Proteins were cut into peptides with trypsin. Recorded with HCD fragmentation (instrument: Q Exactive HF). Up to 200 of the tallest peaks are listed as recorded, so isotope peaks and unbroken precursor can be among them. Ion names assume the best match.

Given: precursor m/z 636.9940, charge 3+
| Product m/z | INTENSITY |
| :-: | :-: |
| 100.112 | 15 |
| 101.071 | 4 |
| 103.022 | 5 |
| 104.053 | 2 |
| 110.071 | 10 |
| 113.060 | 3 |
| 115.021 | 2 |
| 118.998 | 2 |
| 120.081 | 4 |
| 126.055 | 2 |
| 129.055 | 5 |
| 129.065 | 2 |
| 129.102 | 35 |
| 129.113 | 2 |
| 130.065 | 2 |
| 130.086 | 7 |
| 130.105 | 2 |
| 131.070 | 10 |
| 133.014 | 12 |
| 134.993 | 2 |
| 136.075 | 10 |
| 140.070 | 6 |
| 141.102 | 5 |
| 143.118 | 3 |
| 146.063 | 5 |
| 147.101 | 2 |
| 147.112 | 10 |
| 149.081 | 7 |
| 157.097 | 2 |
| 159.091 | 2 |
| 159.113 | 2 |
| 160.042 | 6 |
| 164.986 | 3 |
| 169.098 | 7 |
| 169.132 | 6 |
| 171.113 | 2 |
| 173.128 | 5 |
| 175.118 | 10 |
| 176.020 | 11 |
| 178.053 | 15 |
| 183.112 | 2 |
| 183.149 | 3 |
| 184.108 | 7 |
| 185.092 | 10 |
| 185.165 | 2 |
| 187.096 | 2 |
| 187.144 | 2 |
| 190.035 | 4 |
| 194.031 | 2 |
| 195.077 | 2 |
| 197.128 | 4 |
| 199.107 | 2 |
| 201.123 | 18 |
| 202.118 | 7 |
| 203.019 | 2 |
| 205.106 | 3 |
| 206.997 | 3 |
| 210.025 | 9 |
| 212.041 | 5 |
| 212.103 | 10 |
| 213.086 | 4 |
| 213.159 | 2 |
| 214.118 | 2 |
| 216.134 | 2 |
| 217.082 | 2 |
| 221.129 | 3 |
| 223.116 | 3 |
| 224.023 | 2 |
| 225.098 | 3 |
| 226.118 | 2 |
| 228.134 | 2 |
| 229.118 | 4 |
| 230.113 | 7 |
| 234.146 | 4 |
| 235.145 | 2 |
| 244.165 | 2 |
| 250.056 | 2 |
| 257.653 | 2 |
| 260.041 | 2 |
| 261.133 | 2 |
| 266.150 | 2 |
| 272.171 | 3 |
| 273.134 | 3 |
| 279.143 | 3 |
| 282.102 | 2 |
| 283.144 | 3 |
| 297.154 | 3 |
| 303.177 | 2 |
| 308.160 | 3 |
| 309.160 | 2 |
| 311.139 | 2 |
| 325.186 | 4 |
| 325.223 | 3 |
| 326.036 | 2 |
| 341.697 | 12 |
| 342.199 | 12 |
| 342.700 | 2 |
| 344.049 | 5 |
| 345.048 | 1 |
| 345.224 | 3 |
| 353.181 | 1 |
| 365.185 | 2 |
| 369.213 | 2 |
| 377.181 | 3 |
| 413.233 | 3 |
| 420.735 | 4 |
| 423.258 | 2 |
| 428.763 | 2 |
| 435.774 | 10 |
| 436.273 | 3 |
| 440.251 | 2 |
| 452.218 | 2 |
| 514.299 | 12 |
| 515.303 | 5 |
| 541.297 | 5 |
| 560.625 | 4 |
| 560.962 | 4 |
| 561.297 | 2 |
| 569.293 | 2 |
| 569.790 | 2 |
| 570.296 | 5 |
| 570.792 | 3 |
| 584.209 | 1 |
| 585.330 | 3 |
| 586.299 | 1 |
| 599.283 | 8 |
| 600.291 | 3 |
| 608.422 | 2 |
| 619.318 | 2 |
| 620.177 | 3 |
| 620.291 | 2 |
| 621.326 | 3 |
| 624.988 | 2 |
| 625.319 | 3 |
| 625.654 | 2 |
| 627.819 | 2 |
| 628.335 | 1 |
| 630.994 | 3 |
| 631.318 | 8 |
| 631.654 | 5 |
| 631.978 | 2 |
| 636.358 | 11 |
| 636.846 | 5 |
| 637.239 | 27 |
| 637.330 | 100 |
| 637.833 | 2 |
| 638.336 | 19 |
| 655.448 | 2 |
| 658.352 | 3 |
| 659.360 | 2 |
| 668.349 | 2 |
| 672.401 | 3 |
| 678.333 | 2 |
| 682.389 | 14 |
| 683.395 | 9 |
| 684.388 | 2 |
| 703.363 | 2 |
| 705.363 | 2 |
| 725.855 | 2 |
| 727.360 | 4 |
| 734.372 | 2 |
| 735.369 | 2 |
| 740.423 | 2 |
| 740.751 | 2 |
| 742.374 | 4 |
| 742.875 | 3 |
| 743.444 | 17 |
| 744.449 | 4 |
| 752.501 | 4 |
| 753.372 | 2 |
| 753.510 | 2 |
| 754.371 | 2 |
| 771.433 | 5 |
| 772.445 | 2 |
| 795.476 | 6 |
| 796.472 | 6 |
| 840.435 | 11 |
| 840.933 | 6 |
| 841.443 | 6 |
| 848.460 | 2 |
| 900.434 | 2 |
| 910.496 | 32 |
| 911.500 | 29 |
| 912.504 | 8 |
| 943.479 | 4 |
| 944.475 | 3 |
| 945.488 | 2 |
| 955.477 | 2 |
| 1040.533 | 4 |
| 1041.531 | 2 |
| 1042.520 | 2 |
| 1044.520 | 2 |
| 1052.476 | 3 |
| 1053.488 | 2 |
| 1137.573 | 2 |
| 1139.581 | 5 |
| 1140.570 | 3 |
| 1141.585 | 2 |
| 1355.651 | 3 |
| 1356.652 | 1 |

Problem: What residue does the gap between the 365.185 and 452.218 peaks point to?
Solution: The gap equals 87.033 and corresponds to serine (S), which has a residue mass of 87.032.

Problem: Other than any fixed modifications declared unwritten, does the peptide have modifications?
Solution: No, none to report.

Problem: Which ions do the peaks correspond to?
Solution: 147.112 [y1 +K]; 234.146 [y2 +S]; 365.185 [y3 +M]; 452.218 [y4 +S]; 599.283 [y5 +F]; 420.735 [y7^2+ +IK]; 1042.520 [y9 +SD]; 1139.581 [y10 +P]; 570.296 [y10^2+]; 1355.651 [y12 +SE]; 678.333 [y12^2+]; 742.374 [y13^2+ +K]; 840.435 [y15^2+ +PV]; 560.625 [y15^3+]; 230.113 [b2 +QT]; 129.102 [y1-H2O]; 130.086 [y1-NH3]; 216.134 [y2-H2O]; 212.103 [b2-H2O]; 213.086 [b2-NH3]; 753.372 [b7-NH3]; 1052.476 [b10-NH3]; 101.071 [a1]; 202.118 [a2]; 630.994 [prec-H2O^3+]; 631.318 [prec-NH3^3+]; 104.053 [imm M]; 120.081 [imm F]; 560.962 [y15^3+ M+1]; 561.297 [y15^3+ M+2]; 570.792 [y10^2+ M+1]; 600.291 [y5 M+1]; 631.654 [prec-NH3^3+ M+1]; 742.875 [y13^2+ M+1]; 754.371 [b7-NH3 M+1]; 840.933 [y15^2+ M+1]; 1053.488 [b10-NH3 M+1]; 1356.652 [y12 M+1]

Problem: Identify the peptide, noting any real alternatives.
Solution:
* QTPVKSEPSDIKFSMSK: 99%